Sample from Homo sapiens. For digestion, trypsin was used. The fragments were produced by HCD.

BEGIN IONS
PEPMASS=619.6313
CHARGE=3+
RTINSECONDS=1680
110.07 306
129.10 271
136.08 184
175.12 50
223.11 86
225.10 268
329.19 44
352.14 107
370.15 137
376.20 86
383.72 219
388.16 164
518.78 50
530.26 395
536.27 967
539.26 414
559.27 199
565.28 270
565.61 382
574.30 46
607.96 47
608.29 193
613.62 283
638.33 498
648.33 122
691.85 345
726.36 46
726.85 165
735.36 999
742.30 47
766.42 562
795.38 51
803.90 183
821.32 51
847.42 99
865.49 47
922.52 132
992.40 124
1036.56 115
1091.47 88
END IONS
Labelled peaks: [(110.07, "imm. H"), (136.08, "imm. Y"), (175.12, "y1"), (223.11, "a2"), (225.10, "internal-SH"), (370.15, "b3-H2O"), (376.20, "y3"), (383.72, "y6^2+"), (388.16, "b3"), (518.78, "y9^2+"), (536.27, "y14^3+"), (539.26, "y4"), (565.28, "y15^3+"), (565.61, "y15^3+ 13C"), (574.30, "y10-NH3^2+"), (613.62, "precursor-H2O^3+"), (638.33, "y5"), (648.33, "y11^2+"), (691.85, "y12^2+"), (726.36, "y13-H2O^2+"), (726.85, "y13-NH3^2+"), (735.36, "y13^2+"), (766.42, "y6"), (795.38, "y14-NH3^2+"), (803.90, "y14^2+"), (821.32, "b7"), (847.42, "y15^2+"), (865.49, "y7"), (922.52, "y8"), (992.40, "b9"), (1036.56, "y9"), (1091.47, "b10")]
Assignment: YSHSSMQNGVKVYNSR, confident, 99%
PTMs: none | Calculated monoisotopic mass: 1855.8635 Da | Backbone bonds with an ion: 13 of 15 | Source protein: Sister chromatid cohesion protein DCC1 (DSCC1, Q9BVC3) | Protein positions: 374-389 | Observed mass: 1855.872 Da